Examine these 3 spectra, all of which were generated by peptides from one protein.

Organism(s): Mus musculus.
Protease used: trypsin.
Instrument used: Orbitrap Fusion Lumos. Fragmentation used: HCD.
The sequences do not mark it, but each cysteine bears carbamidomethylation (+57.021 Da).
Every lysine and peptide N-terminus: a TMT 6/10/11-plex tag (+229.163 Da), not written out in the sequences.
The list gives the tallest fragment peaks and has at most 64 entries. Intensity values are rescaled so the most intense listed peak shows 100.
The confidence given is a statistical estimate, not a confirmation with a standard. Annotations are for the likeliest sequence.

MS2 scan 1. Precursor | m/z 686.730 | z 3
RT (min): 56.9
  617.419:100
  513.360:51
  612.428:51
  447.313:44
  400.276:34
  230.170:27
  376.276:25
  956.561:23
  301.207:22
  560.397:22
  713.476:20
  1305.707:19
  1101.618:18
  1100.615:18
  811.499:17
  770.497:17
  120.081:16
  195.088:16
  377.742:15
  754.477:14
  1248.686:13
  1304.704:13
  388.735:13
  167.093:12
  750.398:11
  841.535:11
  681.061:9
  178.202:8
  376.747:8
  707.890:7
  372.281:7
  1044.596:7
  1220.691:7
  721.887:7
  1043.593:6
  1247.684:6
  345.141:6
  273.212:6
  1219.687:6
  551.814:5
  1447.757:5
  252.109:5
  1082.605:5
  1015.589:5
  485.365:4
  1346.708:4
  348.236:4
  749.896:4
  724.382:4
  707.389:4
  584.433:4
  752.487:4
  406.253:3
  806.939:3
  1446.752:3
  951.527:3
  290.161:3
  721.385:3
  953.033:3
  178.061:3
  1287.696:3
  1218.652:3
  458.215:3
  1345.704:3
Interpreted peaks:
- 617.419: y4
- 513.360: b3
- 612.428: b4
- 447.313: y2
- 400.276: b2
- 230.170: cleaved tag
- 376.276: y1
- 956.561: b8
- 301.207: b1
- 560.397: y3
- 713.476: b5
- 1305.707: b12 iso1
- 1101.618: b10 iso1
- 1100.615: b10
- 811.499: y6
- 770.497: b6
- 120.081: immonium F
- 195.088: int. GH
- 377.742: y5++
- 754.477: y5
- 1304.704: b12
- 167.093: int. GH-CO
- 841.535: b7
- 681.061: precursor-NH3+++
- 372.281: a2
- 1044.596: b9 iso1
- 1220.691: a11 iso1
- 1043.593: b9
- 1247.684: b11
- 345.141: int. TGAD
- 273.212: a1
- 1219.687: a11
- 551.814: y9++
- 1447.757: y13 iso1
- 252.109: int. GHG
- 1082.605: b10-H2O
- 1015.589: y8
- 485.365: a3
- 1346.708: y12 iso1
- 749.896: b14++
- 584.433: a4
- 752.487: b6-H2O
- 406.253: y6++
- 1446.752: y13
- 721.385: b13++
- 1345.704: y12
Match: AVLVTGADSGFGHGLAK, probability 99%

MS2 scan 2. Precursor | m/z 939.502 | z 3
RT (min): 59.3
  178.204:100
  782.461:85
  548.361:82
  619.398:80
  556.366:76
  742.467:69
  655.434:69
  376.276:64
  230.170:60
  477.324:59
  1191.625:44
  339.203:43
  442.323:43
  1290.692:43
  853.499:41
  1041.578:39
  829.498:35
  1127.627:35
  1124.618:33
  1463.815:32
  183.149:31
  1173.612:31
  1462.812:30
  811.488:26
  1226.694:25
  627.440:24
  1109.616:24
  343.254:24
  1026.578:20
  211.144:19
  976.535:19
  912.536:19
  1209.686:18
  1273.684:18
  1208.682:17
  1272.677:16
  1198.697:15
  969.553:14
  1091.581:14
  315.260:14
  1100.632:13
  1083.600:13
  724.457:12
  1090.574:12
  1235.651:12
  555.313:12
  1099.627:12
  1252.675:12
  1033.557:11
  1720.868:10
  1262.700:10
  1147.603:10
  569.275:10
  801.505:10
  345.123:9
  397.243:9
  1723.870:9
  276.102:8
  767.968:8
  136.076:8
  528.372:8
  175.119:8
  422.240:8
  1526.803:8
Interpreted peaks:
- 782.461: y5
- 548.361: y3
- 619.398: y4
- 556.366: b3
- 742.467: b5
- 655.434: b4
- 376.276: y1
- 230.170: cleaved tag
- 477.324: y2
- 1191.625: b10
- 339.203: int. PLQ
- 442.323: b2
- 1290.692: b11
- 853.499: y6
- 1041.578: y8
- 829.498: b6
- 1127.627: b10-CH4SO
- 1124.618: y9-CH4SO
- 1463.815: y12-CH4SO iso1
- 183.149: int. PL-CO
- 1173.612: b10-H2O
- 1462.812: y12-CH4SO
- 811.488: b6-H2O
- 1226.694: b11-CH4SO
- 627.440: a4
- 343.254: b1
- 1026.578: b9-CH4SO
- 211.144: int. PL
- 976.535: b7
- 912.536: b7-CH4SO
- 1273.684: b11-H2O iso1
- 1272.677: b11-H2O
- 969.553: b8-CH4SO
- 1091.581: b9 iso1
- 315.260: a1
- 724.457: b5-H2O
- 1090.574: b9
- 1252.675: y10-CH4SO
- 1033.557: b8
- 1262.700: a11
- 801.505: a6
- 276.102: int. QM[Oxidation]
- 136.076: immonium Y
- 528.372: a3
- 1526.803: y12
Match: LVNVSSM[Oxidation]GGTVPLQM[Oxidation]TSAYAATK, probability 99%

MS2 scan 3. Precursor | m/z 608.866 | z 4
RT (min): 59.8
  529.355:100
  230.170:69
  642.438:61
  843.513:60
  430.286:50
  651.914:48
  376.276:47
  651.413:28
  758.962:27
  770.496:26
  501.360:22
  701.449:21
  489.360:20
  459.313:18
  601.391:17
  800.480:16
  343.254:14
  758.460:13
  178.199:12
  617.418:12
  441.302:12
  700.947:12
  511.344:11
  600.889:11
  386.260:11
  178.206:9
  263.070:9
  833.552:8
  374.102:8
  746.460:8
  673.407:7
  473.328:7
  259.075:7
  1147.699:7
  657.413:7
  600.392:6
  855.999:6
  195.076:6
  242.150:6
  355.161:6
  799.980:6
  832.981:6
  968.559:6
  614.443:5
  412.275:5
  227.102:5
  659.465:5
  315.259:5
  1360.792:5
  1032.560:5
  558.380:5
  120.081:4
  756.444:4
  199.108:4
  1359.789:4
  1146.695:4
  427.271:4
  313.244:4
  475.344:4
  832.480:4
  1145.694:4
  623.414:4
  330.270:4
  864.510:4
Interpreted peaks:
- 529.355: b3
- 230.170: cleaved tag
- 642.438: b4
- 843.513: y5
- 430.286: b2
- 376.276: y1
- 651.413: y7++
- 770.496: b5
- 501.360: a3
- 489.360: y2
- 459.313: int. TK
- 343.254: b1
- 758.460: y9++
- 617.418: y3
- 441.302: int. TK-H2O
- 700.947: y8++
- 511.344: b3-H2O
- 600.889: y6++
- 263.070: int. M[Oxidation]D
- 746.460: y4
- 673.407: int. DVTK
- 600.392: y3-NH3
- 242.150: int. LQ
- 355.161: int. PEQ
- 968.559: b7-CH4SO
- 614.443: a4
- 412.275: b2-H2O
- 227.102: int. PE
- 315.259: a1
- 1032.560: b7
- 558.380: int. VTK
- 199.108: int. PE-CO
Match: LSVLQM[Oxidation]DVTKPEQIK, probability 99%

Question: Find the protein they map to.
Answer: Estradiol 17-beta-dehydrogenase 2 (Hsd17b2, P51658).

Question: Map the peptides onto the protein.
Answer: AVLVTGADSGFGHGLAK (85-101), LSVLQMDVTKPEQIK (133-147), LVNVSSMGGTVPLQMTSAYAATK (215-237).

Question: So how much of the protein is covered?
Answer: Sequence coverage is 14% (55 of 381 residues).